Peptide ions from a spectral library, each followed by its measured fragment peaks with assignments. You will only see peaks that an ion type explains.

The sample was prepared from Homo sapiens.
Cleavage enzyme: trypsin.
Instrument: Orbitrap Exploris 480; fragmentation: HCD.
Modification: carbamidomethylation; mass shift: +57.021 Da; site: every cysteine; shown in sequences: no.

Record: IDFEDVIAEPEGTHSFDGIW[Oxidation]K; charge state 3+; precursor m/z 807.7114
120.081 <0.39> [imm. F]
129.102 <0.06> [y1-H2O]
147.113 <0.08> [y1]
185.128 <0.07> [internal-IA]
201.087 <0.06> [internal-AE]
201.124 <0.13> [a2]
213.160 <0.05> [internal-VI]
215.103 <0.06> [internal-DV]
229.118 <0.36> [b2]
235.108 <0.06> [internal-SF]
249.124 <0.11> [internal-FE-CO]
263.103 <0.11> [internal-DF]
277.119 <0.11> [internal-FE]
314.171 <0.07> [internal-IAE]
328.187 <0.12> [internal-DVI]
344.145 <0.05> [internal-EDV]
349.187 <0.15> [y2]
376.187 <0.10> [b3]
392.145 <0.25> [internal-DFE]
399.223 <0.07> [internal-DVIA]
477.234 <0.05> [a4]
491.214 <0.10> [internal-FEDV]
505.230 <0.06> [b4]
507.172 <0.14> [internal-DFED]
519.293 <0.10> [y4]
582.277 <0.06> [y10++]
602.245 <0.06> [b5-H2O]
620.255 <0.13> [b5]
686.322 <0.05> [y12-H2O++]
686.822 <0.08> [y12-H2O++ iso1]
691.328 <0.06> [a6]
695.325 <1.00> [y12++]
719.325 <0.15> [b6]
750.841 <0.20> [y13-H2O++]
759.846 <0.10> [y13++]
795.365 <0.57> [y14++]
851.907 <0.51> [y15++]
868.420 <0.10> [y7]
901.440 <0.20> [y16++]
958.954 <0.27> [y17++]
1005.478 <0.09> [y8]
1023.475 <0.11> [y18++]
1097.011 <0.11> [y19++]
1154.524 <0.10> [y20++]
1163.546 <0.10> [y10]
Match probability: 0.90

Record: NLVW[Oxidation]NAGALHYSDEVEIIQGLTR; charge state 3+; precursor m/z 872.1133
136.076 <0.06> [imm. Y]
175.119 <0.05> [y1]
200.139 <0.78> [a2]
211.108 <0.03> [b2-NH3]
228.134 <1.00> [b2]
276.167 <0.04> [y2]
309.192 <0.04> [b3-H2O]
327.203 <0.45> [b3]
446.272 <0.10> [y4]
574.331 <0.11> [y5]
687.415 <0.16> [y6]
800.499 <0.13> [y7]
830.420 <0.10> [y14++]
866.446 <0.04> [prec-NH3+++]
886.964 <0.04> [y15++]
887.466 <0.05> [y15++ iso1]
929.540 <0.17> [y8]
942.473 <0.04> [y17-NH3++]
950.993 <0.12> [y17++]
986.511 <0.10> [y18++]
987.011 <0.13> [y18++ iso1]
1028.610 <0.05> [y9]
1043.533 <0.13> [y19++]
1135.563 <0.76> [y20-H2O++]
1144.569 <0.29> [y20++]
1157.653 <0.06> [y10]
1185.594 <0.10> [y21-NH3++]
1194.104 <0.25> [y21++]
Match probability: 0.90